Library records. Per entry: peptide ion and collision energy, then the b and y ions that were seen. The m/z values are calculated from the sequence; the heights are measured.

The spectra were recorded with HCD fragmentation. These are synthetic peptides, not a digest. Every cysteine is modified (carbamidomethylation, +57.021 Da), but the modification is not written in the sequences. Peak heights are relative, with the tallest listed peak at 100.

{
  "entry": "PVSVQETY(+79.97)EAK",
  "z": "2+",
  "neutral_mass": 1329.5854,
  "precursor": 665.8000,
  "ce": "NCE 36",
  "mz": [147.113, 197.128, 218.150, 284.160, 346.139, 347.193, 383.229, 511.287, 590.222, 640.330, 691.270, 820.312, 948.371, 1047.439, 1134.471, 1233.540],
  "intensity": [24.0, 100.0, 35.0, 90.0, 1.0, 15.0, 8.0, 5.0, 43.0, 4.0, 63.0, 21.0, 7.0, 25.0, 98.0, 18.0],
  "ann": ["y1", "b2", "y2", "b3", "y5++", "y3", "b4", "b5", "y4", "b6", "y5", "y6", "y7", "y8", "y9", "y10"]
}

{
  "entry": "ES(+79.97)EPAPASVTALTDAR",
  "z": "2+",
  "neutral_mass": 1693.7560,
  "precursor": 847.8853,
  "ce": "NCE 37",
  "mz": [175.119, 246.156, 361.183, 462.231, 575.315, 646.352, 747.400, 846.468, 1101.590, 1269.680],
  "intensity": [41.0, 100.0, 12.0, 19.0, 24.0, 40.0, 78.0, 22.0, 12.0, 6.0],
  "ann": ["y1", "y2", "y3", "y4", "y5", "y6", "y7", "y8", "y11", "y13"]
}

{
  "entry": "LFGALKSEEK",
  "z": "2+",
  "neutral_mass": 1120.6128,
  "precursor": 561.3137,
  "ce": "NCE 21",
  "mz": [147.113, 261.160, 276.155, 318.181, 389.218, 431.237, 492.230, 504.772, 620.325, 733.409, 804.446, 846.472, 861.468, 975.515, 1008.536],
  "intensity": [17.0, 37.0, 56.0, 5.0, 7.0, 54.0, 19.0, 54.0, 20.0, 9.0, 6.0, 54.0, 100.0, 20.0, 8.0],
  "ann": ["y1", "b2", "y2", "b3", "b4", "y8++", "y4", "y9++", "y5", "y6", "y7", "b8", "y8", "b9", "y9"]
}

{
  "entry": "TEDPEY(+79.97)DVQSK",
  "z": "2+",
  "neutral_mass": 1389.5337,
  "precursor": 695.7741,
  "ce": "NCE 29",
  "mz": [147.113, 231.098, 234.145, 346.124, 362.203, 443.177, 461.272, 474.689, 523.216, 572.220, 576.299, 580.729, 819.328, 948.371, 1045.424, 1160.451],
  "intensity": [5.0, 30.0, 9.0, 25.0, 5.0, 1.0, 7.0, 2.0, 100.0, 1.0, 6.0, 31.0, 11.0, 10.0, 65.0, 37.0],
  "ann": ["y1", "b2", "y2", "b3", "y3", "b4", "y4", "y7++", "y8++", "b5", "y5", "y9++", "y6", "y7", "y8", "y9"]
}

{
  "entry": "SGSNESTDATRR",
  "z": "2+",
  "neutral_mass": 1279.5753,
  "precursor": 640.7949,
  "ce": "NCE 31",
  "mz": [145.061, 175.119, 232.093, 346.136, 403.709, 468.231, 475.178, 503.305, 525.252, 568.768, 597.279, 719.379, 778.285, 806.411, 1106.471],
  "intensity": [12.5, 57.8, 12.5, 9.4, 59.4, 12.5, 25.0, 100.0, 15.6, 29.7, 10.9, 9.4, 28.1, 15.6, 21.9],
  "ann": ["b2", "y1", "b3", "b4", "y7++", "y8++", "b5", "y4", "y9++", "y10++", "y11++", "y6", "b8", "y7", "b11"]
}

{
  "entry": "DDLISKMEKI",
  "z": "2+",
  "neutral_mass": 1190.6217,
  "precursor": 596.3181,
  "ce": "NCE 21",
  "mz": [132.102, 231.061, 260.197, 344.145, 457.229, 481.291, 530.771, 538.805, 735.407, 848.491, 932.439, 1060.534],
  "intensity": [58.7, 18.5, 29.3, 100.0, 38.0, 60.9, 37.0, 53.3, 100.0, 46.7, 33.7, 19.6],
  "ann": ["y1", "b2", "y2", "b3", "b4", "y8++", "b9++", "y9++", "y6", "y7", "b8", "b9"]
}

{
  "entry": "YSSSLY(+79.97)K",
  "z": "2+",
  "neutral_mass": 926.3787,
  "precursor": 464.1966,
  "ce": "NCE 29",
  "mz": [147.113, 251.103, 390.142, 503.227, 590.259, 677.291, 764.323],
  "intensity": [11.0, 24.0, 45.0, 22.0, 36.0, 100.0, 92.0],
  "ann": ["y1", "b2", "y2", "y3", "y4", "y5", "y6"]
}